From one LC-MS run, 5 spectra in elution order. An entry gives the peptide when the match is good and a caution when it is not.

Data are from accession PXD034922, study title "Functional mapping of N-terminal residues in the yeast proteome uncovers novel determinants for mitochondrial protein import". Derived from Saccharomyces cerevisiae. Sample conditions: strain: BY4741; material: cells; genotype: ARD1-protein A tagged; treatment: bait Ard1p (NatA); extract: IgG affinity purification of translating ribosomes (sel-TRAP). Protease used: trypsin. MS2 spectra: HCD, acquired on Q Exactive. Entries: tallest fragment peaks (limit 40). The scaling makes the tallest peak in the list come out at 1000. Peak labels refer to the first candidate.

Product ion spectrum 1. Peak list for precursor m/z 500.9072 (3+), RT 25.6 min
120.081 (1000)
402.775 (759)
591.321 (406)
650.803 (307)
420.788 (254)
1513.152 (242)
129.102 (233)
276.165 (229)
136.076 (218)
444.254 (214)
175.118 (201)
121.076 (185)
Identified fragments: 120.08 = b2-NH3++; 175.12 = y1; 276.17 = y2; 444.25 = b4; 591.32 = b5
Candidate sequences:
1) RVTSFEEDNFTR: 90%
Modifications: none; Calculated monoisotopic mass: 1499.7005 Da; Mass error: -0.5 ppm; Bonds covered: 4 of 11

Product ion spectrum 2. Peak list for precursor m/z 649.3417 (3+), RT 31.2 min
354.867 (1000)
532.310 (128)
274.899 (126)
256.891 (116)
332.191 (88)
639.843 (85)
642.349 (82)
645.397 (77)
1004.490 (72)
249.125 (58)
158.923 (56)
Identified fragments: 332.19 = y3; 532.31 = y5; 642.35 = b6; 645.40 = y6
Candidate sequences:
1) SKTEPVLESSNELSINAK: 60%
2) anything else: 40%

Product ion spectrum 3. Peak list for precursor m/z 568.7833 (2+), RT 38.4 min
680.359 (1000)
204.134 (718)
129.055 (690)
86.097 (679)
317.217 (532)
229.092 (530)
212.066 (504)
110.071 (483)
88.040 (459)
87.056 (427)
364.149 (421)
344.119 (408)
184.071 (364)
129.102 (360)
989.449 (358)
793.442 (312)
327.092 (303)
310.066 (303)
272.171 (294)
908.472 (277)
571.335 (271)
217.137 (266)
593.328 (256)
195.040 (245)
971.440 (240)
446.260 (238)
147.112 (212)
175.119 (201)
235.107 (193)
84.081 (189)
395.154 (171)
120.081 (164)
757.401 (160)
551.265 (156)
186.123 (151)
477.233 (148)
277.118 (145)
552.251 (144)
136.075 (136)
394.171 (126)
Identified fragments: 84.08 = immonium K-NH3; 86.10 = immonium L/I; 87.06 = a1; 88.04 = immonium D; 120.08 = immonium F; 129.10 = y1-H2O; 147.11 = y1; 186.12 = y2-H2O; 204.13 = y2; 212.07 = b2-NH3; 229.09 = b2; 235.11 = int. SF; 277.12 = int. FE; 317.22 = y3; 327.09 = b3-NH3; 344.12 = b3; 364.15 = int. SFE; 446.26 = y4; 477.23 = int. ISFE; 593.33 = y5; 680.36 = y6; 793.44 = y7; 908.47 = y8
Candidate sequences:
1) NNDISFEIGK: 99%
Modifications: none; Calculated monoisotopic mass: 1135.5510 Da; Mass error: +1.0 ppm; Bonds covered: 8 of 9

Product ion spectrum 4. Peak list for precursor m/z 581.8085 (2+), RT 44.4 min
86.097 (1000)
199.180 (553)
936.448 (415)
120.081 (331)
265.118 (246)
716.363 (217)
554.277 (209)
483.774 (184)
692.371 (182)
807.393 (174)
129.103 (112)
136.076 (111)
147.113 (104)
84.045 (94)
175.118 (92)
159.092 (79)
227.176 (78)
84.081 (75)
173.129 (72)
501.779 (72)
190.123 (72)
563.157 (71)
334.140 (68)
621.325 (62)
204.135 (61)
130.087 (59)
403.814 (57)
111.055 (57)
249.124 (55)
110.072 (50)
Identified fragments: 84.05 = immonium E-H2O; 86.10 = immonium L/I; 120.08 = immonium F; 175.12 = y1; 199.18 = a2; 227.18 = b2; 621.33 = y5; 692.37 = y6; 807.39 = y7; 936.45 = y8
Candidate sequences:
1) LLEDAGFIER: 90%
Modifications: none; Calculated monoisotopic mass: 1161.6030 Da; Mass error: -0.5 ppm; Bonds covered: 5 of 9

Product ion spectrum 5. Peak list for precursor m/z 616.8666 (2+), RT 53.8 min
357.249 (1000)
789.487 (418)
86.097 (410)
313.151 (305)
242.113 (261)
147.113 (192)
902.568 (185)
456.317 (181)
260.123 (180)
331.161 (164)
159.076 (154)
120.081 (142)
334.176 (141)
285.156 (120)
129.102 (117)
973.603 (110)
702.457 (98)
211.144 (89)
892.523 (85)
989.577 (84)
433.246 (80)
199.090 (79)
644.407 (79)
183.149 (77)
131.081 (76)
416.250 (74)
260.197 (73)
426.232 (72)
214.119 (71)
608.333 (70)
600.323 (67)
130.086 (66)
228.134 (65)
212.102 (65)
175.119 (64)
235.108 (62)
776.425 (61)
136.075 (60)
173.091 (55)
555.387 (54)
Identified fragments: 86.10 = immonium L/I; 120.08 = immonium F; 129.10 = y1-H2O; 130.09 = y1-NH3; 131.08 = a2; 147.11 = y1; 159.08 = b2; 173.09 = int. TA; 183.15 = int. PL-CO; 211.14 = int. PL; 235.11 = int. SF; 242.11 = b3-H2O; 260.12 = b3; 260.20 = y2; 313.15 = b4-H2O; 331.16 = b4; 334.18 = int. SFV; 357.25 = y3; 426.23 = b5-H2O; 433.25 = int. SFVV; 456.32 = y4; 555.39 = y5; 702.46 = y6; 789.49 = y7; 902.57 = y8; 973.60 = y9
Candidate sequences:
1) TGTAISFVVPLK: 99%
Modifications: none; Calculated monoisotopic mass: 1231.7176 Da; Mass error: +0.8 ppm; Bonds covered: 10 of 11